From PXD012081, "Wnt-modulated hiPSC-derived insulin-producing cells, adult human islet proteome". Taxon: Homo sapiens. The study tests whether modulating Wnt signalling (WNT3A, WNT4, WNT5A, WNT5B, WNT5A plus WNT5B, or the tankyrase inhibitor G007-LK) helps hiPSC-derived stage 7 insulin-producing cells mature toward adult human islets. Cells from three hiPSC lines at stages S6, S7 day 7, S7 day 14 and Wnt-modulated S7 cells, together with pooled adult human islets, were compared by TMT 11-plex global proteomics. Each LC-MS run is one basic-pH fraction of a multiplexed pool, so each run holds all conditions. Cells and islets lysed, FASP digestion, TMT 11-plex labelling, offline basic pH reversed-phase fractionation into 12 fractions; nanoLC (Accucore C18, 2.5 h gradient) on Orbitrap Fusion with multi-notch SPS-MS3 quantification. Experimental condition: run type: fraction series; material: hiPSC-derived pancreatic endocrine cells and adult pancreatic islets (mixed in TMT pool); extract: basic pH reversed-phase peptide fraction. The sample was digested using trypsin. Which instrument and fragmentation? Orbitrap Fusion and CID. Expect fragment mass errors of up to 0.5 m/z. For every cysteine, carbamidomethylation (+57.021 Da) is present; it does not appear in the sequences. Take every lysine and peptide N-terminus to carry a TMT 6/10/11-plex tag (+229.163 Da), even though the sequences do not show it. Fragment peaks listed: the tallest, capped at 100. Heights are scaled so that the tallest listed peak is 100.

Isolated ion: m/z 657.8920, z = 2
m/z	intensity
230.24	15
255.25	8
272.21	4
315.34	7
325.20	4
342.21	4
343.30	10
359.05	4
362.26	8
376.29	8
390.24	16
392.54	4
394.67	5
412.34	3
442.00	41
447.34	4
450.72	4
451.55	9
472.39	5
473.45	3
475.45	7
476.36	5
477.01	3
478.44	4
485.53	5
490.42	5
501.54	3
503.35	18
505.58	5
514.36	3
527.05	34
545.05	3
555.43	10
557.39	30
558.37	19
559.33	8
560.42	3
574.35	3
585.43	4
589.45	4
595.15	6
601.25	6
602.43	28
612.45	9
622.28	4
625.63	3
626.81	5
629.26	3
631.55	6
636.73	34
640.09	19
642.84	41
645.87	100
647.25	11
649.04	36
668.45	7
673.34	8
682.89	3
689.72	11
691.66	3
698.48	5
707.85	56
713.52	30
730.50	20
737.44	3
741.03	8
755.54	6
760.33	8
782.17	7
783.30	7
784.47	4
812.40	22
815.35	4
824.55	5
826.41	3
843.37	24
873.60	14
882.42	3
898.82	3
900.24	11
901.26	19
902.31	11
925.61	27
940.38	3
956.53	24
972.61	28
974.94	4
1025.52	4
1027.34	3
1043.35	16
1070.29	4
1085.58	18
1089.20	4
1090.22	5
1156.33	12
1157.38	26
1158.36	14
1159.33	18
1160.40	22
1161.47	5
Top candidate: CLVAGLLSPR
ID confidence: 99%
Alternatives: -
Molecular formula: C55[13C]4H104N15[15N]O15S; Mass error: +0.2 ppm; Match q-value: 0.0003; Protein match: Protein ELYS (AHCTF1, Q8WYP5)
Annotation: y2 at 272.21, y4 at 472.39, y5 at 585.43, y7 at 713.52, y9 at 925.61, b1 at 390.24, b2 at 503.35, b3 at 602.43, b4 at 673.34, b5 at 730.50, b7 at 956.53, y2-NH3 at 255.25, y3-NH3 at 342.21, a1 at 362.26, a3 at 574.35, p-H2O 2+ at 649.04